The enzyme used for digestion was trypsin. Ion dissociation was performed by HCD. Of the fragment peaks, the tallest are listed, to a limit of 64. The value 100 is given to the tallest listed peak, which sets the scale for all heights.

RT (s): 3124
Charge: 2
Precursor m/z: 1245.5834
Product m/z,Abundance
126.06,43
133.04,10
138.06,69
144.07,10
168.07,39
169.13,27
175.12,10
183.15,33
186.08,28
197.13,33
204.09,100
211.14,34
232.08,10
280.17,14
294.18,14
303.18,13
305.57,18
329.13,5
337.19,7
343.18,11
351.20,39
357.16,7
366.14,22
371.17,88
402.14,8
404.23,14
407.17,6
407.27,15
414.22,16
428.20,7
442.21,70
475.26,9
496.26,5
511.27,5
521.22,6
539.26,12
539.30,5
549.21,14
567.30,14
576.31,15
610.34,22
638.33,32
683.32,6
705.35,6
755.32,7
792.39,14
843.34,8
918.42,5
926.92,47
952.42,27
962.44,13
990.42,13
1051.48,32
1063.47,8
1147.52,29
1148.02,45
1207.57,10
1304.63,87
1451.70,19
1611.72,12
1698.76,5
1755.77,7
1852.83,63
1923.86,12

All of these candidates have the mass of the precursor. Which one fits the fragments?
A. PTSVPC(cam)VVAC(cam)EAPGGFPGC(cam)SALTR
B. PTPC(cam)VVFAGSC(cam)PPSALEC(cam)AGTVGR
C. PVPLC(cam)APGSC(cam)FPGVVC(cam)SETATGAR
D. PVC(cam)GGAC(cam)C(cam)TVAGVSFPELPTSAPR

PVPLC(cam)APGSC(cam)FPGVVC(cam)SETATGAR, labeled C.

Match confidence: 0.99
Fragment ions: 175.12 = y1 +R, 303.18 = y3 +GA, 404.23 = y4 +T, 475.26 = y5 +A, 576.31 = y6 +T, 705.35 = y7 +E, 952.42 = y9 +C(cam)S, 1051.48 = y10 +V, 1207.57 = y12 +GV, 1304.63 = y13 +P, 1451.70 = y14 +F, 1611.72 = y15 +C(cam), 1755.77 = y17 +GS, 1852.83 = y18 +P, 926.92 = y18++, 1923.86 = y19 +A, 962.44 = y19++, 1147.52 = y22++ +PLC(cam), 197.13 = b2 +PV, 294.18 = b3 +P, 407.27 = b4 +L, 567.30 = b5 +C(cam), 638.33 = b6 +A, 169.13 = a2, 539.30 = a5, 610.34 = a6, 183.15 = int(PL-CO), 211.14 = int(PL), 232.08 = int(C(cam)A), 329.13 = int(C(cam)AP), 371.17 = int(PLC(cam)), 402.14 = int(PGSC(cam)), 442.21 = int(PLC(cam)A), 539.26 = int(PLC(cam)AP), 549.21 = int(PGSC(cam)F), 133.04 = imm(C(cam)), 1148.02 = y22++ 13C